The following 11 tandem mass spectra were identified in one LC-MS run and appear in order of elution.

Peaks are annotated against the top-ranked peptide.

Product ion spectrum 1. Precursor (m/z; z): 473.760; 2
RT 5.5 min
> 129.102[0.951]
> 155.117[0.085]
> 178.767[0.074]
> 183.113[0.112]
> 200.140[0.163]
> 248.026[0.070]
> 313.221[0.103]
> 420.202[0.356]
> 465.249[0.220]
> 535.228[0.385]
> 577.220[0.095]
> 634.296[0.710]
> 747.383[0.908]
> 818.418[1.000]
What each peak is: 747.383: y7, 818.418: y8 +A, 200.140: b2 +KA, 183.113: b2-NH3, 465.249: parent-NH3++
Putative peptide: KAVAMVDGR (90%)

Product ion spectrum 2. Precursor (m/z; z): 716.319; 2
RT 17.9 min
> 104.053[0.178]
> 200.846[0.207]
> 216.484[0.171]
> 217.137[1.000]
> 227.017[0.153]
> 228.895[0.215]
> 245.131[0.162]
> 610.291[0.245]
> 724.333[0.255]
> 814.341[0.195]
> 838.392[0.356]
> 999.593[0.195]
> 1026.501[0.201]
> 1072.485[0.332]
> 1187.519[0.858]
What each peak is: 610.291: y5, 724.333: y6 +N, 838.392: y7 +N, 1072.485: y9 +SF, 1187.519: y10 +D, 245.131: b2 +MI, 217.137: a2, 104.053: M immonium
Putative peptide: MIDSFNNSYGQR (90%)

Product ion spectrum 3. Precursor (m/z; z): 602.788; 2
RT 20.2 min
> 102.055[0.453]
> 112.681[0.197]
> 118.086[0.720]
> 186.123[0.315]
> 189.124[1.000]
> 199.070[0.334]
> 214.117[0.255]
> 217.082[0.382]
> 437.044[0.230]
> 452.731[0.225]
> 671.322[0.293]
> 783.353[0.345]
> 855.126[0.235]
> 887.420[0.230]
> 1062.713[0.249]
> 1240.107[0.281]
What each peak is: 118.086: y1 +V, 189.124: y2 +A, 214.117: b2 +NV, 887.420: b8, 783.353: b7-NH3, 186.123: a2, 199.070: int(ES-H2O), 217.082: int(ES), 102.055: E immonium
Putative peptide: NVNETLESEAV (90%)

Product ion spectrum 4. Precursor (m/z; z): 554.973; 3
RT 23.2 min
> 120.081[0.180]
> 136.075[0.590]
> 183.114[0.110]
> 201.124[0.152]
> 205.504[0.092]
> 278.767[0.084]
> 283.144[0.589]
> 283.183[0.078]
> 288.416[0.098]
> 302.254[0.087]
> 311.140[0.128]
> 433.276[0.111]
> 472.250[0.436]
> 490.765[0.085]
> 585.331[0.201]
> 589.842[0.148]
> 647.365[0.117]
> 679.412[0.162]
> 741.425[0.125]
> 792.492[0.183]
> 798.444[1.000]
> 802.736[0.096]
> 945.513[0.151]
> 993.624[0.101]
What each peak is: 433.276: y4, 679.412: y6 +FV, 792.492: y7 +L, 589.842: y11++, 201.124: a2, 120.081: F immonium
Putative peptide: EVAANGESILFVGTKK (90%)
Likely co-fragmented peptide: YFGGVIPAER (2+), giving 311.140: b2, 472.250: y4, 585.331: y5, 741.425: y7, 798.444: y8, 945.513: y9

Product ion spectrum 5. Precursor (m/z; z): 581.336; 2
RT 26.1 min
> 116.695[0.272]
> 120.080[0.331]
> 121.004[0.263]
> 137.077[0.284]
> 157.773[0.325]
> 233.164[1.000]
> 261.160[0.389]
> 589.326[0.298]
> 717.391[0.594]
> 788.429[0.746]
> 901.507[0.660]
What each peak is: 589.326: y5, 717.391: y6 +Q, 788.429: y7 +A, 901.507: y8 +L, 261.160: b2 +LF, 233.164: a2, 120.080: F immonium
Putative peptide: LFLAQSDVIR (90%)

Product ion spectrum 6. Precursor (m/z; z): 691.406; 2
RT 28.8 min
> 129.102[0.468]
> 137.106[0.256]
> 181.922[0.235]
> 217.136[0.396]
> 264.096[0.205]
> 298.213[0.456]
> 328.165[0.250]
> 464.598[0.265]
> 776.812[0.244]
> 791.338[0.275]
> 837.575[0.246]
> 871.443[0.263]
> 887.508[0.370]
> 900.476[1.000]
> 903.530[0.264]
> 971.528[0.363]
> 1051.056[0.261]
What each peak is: 900.476: y8, 971.528: y9 +A, 298.213: b3 +LIA
Putative peptide: LIALAPDTALVER (90%)

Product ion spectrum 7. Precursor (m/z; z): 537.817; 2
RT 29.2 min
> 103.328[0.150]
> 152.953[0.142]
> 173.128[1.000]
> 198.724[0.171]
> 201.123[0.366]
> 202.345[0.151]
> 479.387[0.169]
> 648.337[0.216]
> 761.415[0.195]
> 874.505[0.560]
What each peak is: 648.337: y5, 761.415: y6 +I, 874.505: y7 +L, 201.123: b2 +TV, 173.128: a2
Putative peptide: TVLIQEIMK (90%)

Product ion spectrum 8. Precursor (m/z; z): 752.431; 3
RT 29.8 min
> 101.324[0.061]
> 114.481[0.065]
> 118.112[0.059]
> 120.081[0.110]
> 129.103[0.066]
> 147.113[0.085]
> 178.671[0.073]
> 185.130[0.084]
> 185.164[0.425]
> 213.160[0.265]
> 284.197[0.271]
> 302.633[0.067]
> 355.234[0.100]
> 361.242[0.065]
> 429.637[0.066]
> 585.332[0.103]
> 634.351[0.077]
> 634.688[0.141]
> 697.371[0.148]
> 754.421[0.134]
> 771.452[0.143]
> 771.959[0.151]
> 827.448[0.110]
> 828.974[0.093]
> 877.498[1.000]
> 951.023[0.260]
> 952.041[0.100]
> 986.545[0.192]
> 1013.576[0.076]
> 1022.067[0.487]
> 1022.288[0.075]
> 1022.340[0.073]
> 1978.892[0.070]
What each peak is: 147.113: y1 +K, 361.242: y3 +LT, 771.452: y14++, 828.974: y15++ +D, 877.498: y16++ +P, 951.023: y17++ +F, 986.545: y18++ +A, 1022.067: y19++ +A, 213.160: b2 +VL, 284.197: b3 +A, 355.234: b4 +A, 129.103: y1-H2O, 185.164: a2, 185.130: int(LA), 120.081: F immonium, 771.959: y14++ iso1
Putative peptide: VLAAFPDEGKVRVEGVNILTK (90%)

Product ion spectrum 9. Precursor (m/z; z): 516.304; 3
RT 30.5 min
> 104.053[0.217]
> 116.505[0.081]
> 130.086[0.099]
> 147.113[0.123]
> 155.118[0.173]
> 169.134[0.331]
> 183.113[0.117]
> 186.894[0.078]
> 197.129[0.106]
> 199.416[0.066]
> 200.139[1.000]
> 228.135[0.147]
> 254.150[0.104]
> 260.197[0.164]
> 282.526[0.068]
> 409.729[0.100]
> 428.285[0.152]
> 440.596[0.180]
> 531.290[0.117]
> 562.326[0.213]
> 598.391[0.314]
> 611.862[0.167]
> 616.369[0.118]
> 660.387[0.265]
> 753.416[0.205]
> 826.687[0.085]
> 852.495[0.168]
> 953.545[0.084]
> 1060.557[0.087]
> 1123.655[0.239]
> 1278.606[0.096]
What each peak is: 147.113: y1 +K, 260.197: y2 +L, 616.369: y5 +NIE, 852.495: y7 +VH, 1123.655: y10 +GTL, 562.326: y10++, 611.862: y11++ +V, 660.387: y12++ +P, 440.596: y12+++, 228.135: b2 +NI, 130.086: y1-NH3, 200.139: a2, 169.134: int(PV-CO), 197.129: int(PV), 254.150: int(PVG)
Putative peptide: NIPVGTLVHNIELK (99%)

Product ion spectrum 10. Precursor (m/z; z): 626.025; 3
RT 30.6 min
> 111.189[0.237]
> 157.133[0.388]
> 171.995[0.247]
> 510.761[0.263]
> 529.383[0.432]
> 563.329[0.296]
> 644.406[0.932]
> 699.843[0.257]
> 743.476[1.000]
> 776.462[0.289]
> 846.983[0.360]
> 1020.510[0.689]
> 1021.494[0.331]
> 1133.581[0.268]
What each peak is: 529.383: y4, 644.406: y5 +D, 743.476: y6 +V, 563.329: b6, 1020.510: b10, 510.761: b10++, 1133.581: b11 +L, 157.133: a2
Putative peptide: ALAAHVVENDLVDLKIR (90%)

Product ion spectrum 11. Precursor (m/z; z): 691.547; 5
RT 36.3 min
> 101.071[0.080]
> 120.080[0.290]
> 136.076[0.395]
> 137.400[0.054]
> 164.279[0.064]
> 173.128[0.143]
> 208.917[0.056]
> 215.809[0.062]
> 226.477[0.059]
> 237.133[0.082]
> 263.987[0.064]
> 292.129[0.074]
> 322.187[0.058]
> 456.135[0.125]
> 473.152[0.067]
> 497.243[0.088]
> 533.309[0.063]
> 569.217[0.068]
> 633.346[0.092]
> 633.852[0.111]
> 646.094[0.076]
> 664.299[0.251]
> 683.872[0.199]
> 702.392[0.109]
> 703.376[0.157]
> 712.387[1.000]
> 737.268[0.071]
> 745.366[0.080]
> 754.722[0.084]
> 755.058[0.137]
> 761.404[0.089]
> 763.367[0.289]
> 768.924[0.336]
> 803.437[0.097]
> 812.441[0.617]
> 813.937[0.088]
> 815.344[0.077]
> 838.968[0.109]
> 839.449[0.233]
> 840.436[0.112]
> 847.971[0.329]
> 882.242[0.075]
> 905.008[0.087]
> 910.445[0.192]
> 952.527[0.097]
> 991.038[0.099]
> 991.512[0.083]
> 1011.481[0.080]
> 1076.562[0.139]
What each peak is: 702.392: y7, 839.449: y8 +H, 952.527: y9 +I, 533.309: y10++ +I, 633.346: y12++ +AE, 683.872: y13++ +T, 712.387: y14++ +G, 768.924: y15++ +I, 812.441: y16++ +S, 847.971: y17++ +A, 1076.562: y22++, 237.133: b2 +VH, 664.299: b6, 763.367: b7 +V, 910.445: b8 +F, 1011.481: b9 +T, 703.376: y14-H2O++, 803.437: y16-H2O++, 838.968: y17-H2O++, 745.366: b7-H2O, 497.243: b9-H2O++, 815.344: b15-NH3++, 292.129: int(YQ), 322.187: int(IHA), 101.071: Q immonium, 120.080: F immonium, 136.076: Y immonium, 633.852: y12++ iso1
Putative peptide: VHPDNTVFTYQGDGDLASIGTAEIIHAAARGEK (99%)

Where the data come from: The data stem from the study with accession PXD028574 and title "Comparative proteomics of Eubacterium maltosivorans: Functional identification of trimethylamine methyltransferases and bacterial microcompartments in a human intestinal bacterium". The biological material was derived from Eubacterium maltosivorans. Sample conditions: material: cells; medium: basal medium with 2.5 g/L peptone and 2.5 g/L yeast extract; treatment: carnitine; dose: 20 mM; time: late exponential phase. The protein sample was treated with trypsin for digestion. Recorded with HCD fragmentation (instrument: Orbitrap Exploris 480).